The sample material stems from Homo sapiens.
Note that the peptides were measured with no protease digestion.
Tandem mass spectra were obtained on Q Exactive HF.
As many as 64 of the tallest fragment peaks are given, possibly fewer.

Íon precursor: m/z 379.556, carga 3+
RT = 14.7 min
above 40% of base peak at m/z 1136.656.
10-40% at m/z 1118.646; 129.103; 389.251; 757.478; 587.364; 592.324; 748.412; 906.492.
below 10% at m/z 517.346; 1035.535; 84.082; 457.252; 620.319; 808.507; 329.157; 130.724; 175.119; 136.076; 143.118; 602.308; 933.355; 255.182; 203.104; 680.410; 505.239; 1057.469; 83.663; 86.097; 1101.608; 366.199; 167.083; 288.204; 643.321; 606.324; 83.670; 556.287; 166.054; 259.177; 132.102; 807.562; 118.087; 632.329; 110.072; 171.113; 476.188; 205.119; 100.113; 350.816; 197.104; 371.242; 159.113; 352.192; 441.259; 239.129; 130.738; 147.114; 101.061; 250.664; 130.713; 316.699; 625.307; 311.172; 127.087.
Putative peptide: GRDKYKTLR (high, 99%)
Modified residues: none; Calculated monoisotopic mass: 1135.6462 Da; Share of listed intensity explained: 57%; Observed mass: 1135.646 Da; Residues the ladder does not order: G1-D3
Peak labels: 175.119 y1 +R | 288.204 y2 +L | 389.251 y3 +T | 517.346 y4 +K | 259.177 y4++ | 680.410 y5 +Y | 808.507 y6 +K | 329.157 b3 +GRD | 457.252 b4 +K | 620.319 b5 +Y | 748.412 b6 +K | 371.242 y3-H2O | 250.664 y4-NH3++ | 197.104 b2-NH3 | 602.308 b5-H2O | 366.199 b6-NH3++ | 592.324 a5 | 1136.656 p | 84.082 immonium K-NH3 | 86.097 immonium L/I | 136.076 immonium Y